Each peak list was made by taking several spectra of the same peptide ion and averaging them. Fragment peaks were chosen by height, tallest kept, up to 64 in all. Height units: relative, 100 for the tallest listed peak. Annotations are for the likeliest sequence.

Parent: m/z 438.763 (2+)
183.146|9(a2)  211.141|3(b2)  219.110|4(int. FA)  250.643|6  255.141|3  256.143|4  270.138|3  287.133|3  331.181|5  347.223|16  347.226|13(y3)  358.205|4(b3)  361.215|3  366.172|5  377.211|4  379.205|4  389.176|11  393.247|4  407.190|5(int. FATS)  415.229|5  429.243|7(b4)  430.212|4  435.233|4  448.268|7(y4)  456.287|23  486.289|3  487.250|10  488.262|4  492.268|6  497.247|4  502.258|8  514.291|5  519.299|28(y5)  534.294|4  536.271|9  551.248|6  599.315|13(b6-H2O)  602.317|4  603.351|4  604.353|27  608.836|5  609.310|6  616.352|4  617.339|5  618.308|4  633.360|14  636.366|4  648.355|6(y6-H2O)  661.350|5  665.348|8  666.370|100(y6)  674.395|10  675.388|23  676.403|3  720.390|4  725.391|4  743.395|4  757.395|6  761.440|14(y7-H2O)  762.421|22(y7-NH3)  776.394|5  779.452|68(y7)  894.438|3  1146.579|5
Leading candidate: PLFATSIK
ID confidence: confident, 99%
Modifications: none; Elemental formula: C42H69N9O11; Matched intensity: 49%; Backbone bonds with an ion: 5 of 7

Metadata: Organism of origin: Zea mays. Fragmentation mode: CID.